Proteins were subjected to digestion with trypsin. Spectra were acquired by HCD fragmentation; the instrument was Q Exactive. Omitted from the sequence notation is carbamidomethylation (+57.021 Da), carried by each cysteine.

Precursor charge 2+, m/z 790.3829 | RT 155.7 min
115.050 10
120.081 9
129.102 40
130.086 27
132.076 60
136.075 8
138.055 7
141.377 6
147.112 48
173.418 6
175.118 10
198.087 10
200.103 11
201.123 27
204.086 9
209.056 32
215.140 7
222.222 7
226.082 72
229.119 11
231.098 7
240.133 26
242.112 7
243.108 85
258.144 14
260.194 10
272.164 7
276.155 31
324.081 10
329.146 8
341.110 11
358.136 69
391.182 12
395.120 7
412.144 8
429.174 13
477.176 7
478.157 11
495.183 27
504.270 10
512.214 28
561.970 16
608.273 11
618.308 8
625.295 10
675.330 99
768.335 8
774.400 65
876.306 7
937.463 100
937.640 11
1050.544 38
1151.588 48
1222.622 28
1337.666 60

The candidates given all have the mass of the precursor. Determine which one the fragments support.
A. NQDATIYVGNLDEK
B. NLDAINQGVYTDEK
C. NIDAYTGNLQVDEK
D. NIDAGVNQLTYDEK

Option A, NQDATIYVGNLDEK. Per candidate, the matched b and y ions number 15 for A, 3 for B, 4 for C and 3 for D.

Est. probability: 0.99
Explained peaks: 147.112 is y1+ | 276.155 is y2+ | 391.182 is y3+ | 504.270 is y4+ | 618.308 is y5+ | 675.330 is y6+ | 774.400 is y7+ | 937.463 is y8+ | 1050.544 is y9+ | 1151.588 is y10+ | 1222.622 is y11+ | 1337.666 is y12+ | 243.108 is b2+ | 358.136 is b3+ | 429.174 is b4+ | 129.102 is y1-H2O+ | 130.086 is y1-NH3+ | 258.144 is y2-H2O+ | 226.082 is b2-NH3+ | 341.110 is b3-NH3+ | 412.144 is b4-NH3+ | 512.214 is b5-H2O+ | 625.295 is b6-H2O+ | 201.123 is internal LD-CO | 215.140 is internal TI | 229.119 is internal LD | 136.075 is immonium Y